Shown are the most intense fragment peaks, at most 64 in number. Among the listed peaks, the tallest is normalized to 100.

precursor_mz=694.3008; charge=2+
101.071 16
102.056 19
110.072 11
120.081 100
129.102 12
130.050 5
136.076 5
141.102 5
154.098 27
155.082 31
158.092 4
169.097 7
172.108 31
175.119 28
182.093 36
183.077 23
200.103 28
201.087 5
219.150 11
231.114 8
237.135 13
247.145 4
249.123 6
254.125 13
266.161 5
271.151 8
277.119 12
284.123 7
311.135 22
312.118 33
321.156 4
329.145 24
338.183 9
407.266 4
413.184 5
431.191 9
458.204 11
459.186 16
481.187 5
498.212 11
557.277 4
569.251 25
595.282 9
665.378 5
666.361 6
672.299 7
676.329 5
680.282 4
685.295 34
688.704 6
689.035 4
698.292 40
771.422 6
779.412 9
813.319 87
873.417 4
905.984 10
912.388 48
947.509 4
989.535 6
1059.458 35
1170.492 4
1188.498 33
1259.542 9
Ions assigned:
175.12	y1 +R
338.18	y2 +Y
498.21	y3 +C(cam)
569.25	y4 +A
698.29	y5 +E
813.32	y6 +D
912.39	y7 +V
1059.46	y8 +F
1188.50	y9 +E
1259.54	y10 +A
200.10	b2 +QA
329.15	b3 +E
158.09	y1-NH3
321.16	y2-NH3
481.19	y3-NH3
680.28	y5-H2O
1170.49	y9-H2O
182.09	b2-H2O
183.08	b2-NH3
311.14	b3-H2O
312.12	b3-NH3
458.20	b4-H2O
459.19	b4-NH3
557.28	b5-H2O
672.30	b6-H2O
101.07	a1
172.11	a2
685.30	p-H2O^2+
201.09	internal AE
219.15	internal FV-CO
247.15	internal FV
249.12	internal EF-CO
277.12	internal EF
102.06	immonium E
120.08	immonium F
136.08	immonium Y
Candidate: QAEFVDEAC(cam)YR (firm, 99%)
PTMs: carbamidomethylation on C9; Calculated mass: 1386.5874 Da; Cleavages seen: 10 of 10; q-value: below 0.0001; Protein match: Transcriptional regulator, TetR family (MXAN_0214, Q1DFS7); Protein positions: 120-130; Measured neutral mass: 1386.587 Da; Residues whose order the peaks leave open: none

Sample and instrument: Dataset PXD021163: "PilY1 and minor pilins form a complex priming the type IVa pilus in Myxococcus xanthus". The origin of the sample is Myxococcus xanthus DK 1622. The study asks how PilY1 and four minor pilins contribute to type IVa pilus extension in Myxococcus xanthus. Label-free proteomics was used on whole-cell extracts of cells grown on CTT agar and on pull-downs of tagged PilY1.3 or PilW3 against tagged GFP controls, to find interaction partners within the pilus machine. Sample details: strain: DK1622 derivative. Digested with trypsin. Acquisition was done on Q Exactive.